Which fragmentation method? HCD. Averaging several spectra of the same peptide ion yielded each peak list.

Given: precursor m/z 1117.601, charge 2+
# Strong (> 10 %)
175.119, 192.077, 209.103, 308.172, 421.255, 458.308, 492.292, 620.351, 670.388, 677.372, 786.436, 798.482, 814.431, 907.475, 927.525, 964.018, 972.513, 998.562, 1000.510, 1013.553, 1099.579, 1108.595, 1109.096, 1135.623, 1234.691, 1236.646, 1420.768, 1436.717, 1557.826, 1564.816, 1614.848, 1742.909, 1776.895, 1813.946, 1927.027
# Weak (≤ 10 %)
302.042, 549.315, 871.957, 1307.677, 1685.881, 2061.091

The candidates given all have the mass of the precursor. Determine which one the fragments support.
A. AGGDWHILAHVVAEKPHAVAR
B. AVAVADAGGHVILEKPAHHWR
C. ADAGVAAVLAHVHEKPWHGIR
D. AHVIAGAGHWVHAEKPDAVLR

The answer is D.

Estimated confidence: 99%
Peak assignments: y1 = 175.119, b2 = 209.103, b3 = 308.172, b4 = 421.255, y4 = 458.308, b5 = 492.292, b6 = 549.315, b7 = 620.351, y6 = 670.388, b8 = 677.372, a9 = 786.436, y7 = 798.482, b9 = 814.431, y16 2+ = 871.957, y17 2+ = 907.475, y8 = 927.525, y18 2+ = 964.018, a10 = 972.513, y9 = 998.562, b10 = 1000.510, y19 2+ = 1013.553, b11 = 1099.579, parent-H2O 2+ = 1108.595, parent-NH3 2+ = 1109.096, y10 = 1135.623, y11 = 1234.691, b12 = 1236.646, b13 = 1307.677, y12 = 1420.768, b14 = 1436.717, y13 = 1557.826, b15 = 1564.816, y14 = 1614.848, y15 = 1685.881, y16 = 1742.909, b17 = 1776.895, y17 = 1813.946, y18 = 1927.027